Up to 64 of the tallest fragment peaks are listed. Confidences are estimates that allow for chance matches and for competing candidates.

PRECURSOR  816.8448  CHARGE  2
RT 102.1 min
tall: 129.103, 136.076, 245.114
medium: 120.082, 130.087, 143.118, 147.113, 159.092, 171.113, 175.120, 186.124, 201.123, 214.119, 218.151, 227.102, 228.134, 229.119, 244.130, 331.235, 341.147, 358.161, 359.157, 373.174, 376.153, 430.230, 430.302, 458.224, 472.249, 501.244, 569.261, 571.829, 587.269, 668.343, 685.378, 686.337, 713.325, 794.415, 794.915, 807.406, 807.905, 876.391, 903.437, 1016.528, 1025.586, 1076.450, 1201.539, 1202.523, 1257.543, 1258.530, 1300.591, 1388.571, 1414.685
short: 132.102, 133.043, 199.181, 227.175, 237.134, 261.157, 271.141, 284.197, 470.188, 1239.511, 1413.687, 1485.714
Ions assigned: 245.114: y2 +PE, 376.153: y3 +M, 237.134: b2 +HV, 501.244: b4 +YT, 713.325: b6 +PD, 876.391: b7 +Y, 1257.543: b10 +MSY, 1388.571: b11 +M, 227.102: y2-H2O, 1076.450: b9-H2O, 1239.511: b10-H2O, 136.076: immonium Y
Hits:
1) HVYTPDYMSYMPE (confident)
Explained intensity: 30% | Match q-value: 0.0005 | Protein: Malic enzyme (NEMVEDRAFT_v1g173675, A7SRZ0) | Protein positions: 546-558 | Organism: Nematostella vectensis | Precursor neutral mass: 1631.675 Da | Cleavage: one end was not made by the enzyme | Order not shown by the fragments: H1-V2, Y3-T4, P5-D6, M8-Y10, P12-E13

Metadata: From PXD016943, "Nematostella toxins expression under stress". Sample source (organism): Nematostella vectensis. Three female polyps per tube frozen in liquid nitrogen, lysed in 8 M urea/400 mM ammonium bicarbonate, centrifuged, BCA assay; 10 µg protein analysed by LC-MS/MS on Q Exactive Plus, label-free quantification, technical triplicates. The sample: material: whole polyps (3 females pooled); strain: North Carolina population; treatment: control (20 °C, normal conditions). Proteins were cut into peptides with trypsin. Ions fragmented via HCD.